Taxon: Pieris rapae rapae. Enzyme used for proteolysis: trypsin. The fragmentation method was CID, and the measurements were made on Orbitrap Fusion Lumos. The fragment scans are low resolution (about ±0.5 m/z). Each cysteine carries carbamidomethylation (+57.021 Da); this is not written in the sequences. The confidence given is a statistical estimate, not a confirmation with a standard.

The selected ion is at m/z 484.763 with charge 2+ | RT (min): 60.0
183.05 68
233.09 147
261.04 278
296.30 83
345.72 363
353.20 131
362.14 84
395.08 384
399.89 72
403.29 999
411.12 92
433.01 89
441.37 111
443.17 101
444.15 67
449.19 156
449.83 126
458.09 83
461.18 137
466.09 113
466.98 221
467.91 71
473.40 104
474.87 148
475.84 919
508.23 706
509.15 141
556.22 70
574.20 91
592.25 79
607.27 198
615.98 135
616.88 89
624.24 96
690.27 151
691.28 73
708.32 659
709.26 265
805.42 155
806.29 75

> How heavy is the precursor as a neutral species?
Computed: 967.511 Da. Method: (m/z − 1.00728) × 2.

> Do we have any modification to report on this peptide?
The answer is no.

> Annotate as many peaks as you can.
y3 +GYR 395.08, y4 +L 508.23, y5 +V 607.27, y6 +T 708.32, y7 +P 805.42, y7++ 403.29, b2 +YP 261.04, b3 +T 362.14, b4 +V 461.18, b5 +L 574.20, y6-H2O 690.27, y6-H2O++ 345.72, b4-H2O 443.17, b5-H2O 556.22, a2 233.09, parent-H2O++ 475.84, y4 13C 509.15, y6 13C 709.26, y7 13C 806.29

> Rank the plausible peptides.
YPTVLGYR [firm]

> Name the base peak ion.
What appears at m/z 403.29 is y7++, namely the last 7 residues (PTVLGYR), charge 2+.

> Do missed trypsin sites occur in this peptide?
None were missed.